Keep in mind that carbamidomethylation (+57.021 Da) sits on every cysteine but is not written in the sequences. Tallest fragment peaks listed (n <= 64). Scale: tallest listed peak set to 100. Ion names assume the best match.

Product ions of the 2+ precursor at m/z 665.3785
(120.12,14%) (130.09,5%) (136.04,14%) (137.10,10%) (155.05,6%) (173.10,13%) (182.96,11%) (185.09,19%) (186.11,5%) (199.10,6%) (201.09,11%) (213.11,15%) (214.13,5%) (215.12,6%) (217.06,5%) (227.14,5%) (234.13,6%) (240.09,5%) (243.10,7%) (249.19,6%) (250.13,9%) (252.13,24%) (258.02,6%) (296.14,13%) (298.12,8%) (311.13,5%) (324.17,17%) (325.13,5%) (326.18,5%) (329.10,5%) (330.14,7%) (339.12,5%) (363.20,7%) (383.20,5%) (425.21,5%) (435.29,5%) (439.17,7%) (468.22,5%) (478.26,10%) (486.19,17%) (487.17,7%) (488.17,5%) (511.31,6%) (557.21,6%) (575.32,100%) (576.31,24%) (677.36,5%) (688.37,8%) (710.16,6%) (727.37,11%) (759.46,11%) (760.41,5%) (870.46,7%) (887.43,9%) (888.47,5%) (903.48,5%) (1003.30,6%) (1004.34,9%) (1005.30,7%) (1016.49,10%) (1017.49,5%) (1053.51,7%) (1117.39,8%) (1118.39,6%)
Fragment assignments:
y(1) +K(+8) 155.05
y(2) +P 252.13
y(4) +PE 478.26
y(5) +P 575.32
y(6) +L 688.37
y(7) +A 759.46
y(8) +Q 887.43
y(9) +E 1016.49
b(2) +LS 201.09
y(2)-H2O 234.13
y(3)-H2O 363.20
y(5)-H2O 557.21
y(8)-NH3 870.46
b(2)-H2O 182.96
b(3)-H2O 296.14
b(4)-H2O 425.21
a(2) 173.10
a(7) 727.37
y(5) iso1 576.31
y(7) iso1 760.41
y(8) iso1 888.47
y(9) iso1 1017.49
Top candidate: LSLEQALPPEPK(+8) - 99%
Calculated monoisotopic mass: 1328.7431 Da; Bonds covered: 9 of 11; Taxon: Homo sapiens; Observed mass: 1328.742 Da; Stretches of unproven order: L1-S2, P9-E10

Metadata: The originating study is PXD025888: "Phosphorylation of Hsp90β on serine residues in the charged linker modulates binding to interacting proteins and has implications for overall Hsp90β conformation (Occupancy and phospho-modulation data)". The sample analysed here came from Homo sapiens. Which instrument? Orbitrap Fusion. Low-resolution MS/MS; allow 0.5 m/z on fragment masses.